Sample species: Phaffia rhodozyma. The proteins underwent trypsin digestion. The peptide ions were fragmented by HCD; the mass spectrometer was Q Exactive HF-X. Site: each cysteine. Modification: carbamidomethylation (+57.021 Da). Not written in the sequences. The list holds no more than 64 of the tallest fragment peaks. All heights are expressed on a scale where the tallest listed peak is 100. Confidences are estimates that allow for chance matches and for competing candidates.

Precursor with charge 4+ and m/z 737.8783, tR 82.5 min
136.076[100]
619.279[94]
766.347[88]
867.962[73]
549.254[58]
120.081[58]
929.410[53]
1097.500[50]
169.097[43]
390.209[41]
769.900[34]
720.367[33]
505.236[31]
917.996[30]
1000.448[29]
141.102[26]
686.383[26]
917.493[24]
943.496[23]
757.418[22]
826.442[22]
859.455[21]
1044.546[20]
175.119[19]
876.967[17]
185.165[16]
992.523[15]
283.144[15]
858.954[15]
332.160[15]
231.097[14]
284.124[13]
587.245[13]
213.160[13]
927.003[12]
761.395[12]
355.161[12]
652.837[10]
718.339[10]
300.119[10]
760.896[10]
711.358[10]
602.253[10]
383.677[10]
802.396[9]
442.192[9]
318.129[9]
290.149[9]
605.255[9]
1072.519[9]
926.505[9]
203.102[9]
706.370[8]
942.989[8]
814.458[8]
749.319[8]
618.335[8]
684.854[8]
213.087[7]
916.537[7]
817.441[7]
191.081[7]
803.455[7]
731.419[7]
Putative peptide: ETAASYLGKPVNHAVITVPAYFNDSQR, probability 99%
Chemical formula: C132H202N36O41
Bond coverage: 14 of 26
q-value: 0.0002
Interpreted peaks:
y1 +R	175.119
y3 +SQ	390.209
y4 +D	505.236
y5 +N	619.279
y6 +F	766.347
y6(2+)	383.677
y7 +Y	929.410
y8 +A	1000.448
y9 +P	1097.500
y9(2+)	549.254
b2 +ET	231.097
b13(2+)	684.854
b14(2+) +A	720.367
b15(2+) +V	769.900
b16(2+) +I	826.442
b17(2+) +T	876.967
b18(2+) +V	926.505
y5-NH3	602.253
y6-NH3	749.319
b2-H2O	213.087
b3-H2O	284.124
b4-H2O	355.161
b5-H2O	442.192
b6-H2O	605.255
b7-H2O	718.339
b14-H2O(2+)	711.358
b15-H2O(2+)	760.896
b15-NH3(2+)	761.395
b16-H2O(2+)	817.441
b17-H2O(2+)	867.962
b18-H2O(2+)	917.493
b18-NH3(2+)	917.996
a2	203.102
int(PA-CO)	141.102
int(PA)	169.097
int(VI-CO)	185.165
int(VI)	213.160
int(PAY)	332.160
int(PVNHAV)	618.335
immonium F	120.081
immonium Y	136.076
b18(2+) M+1	927.003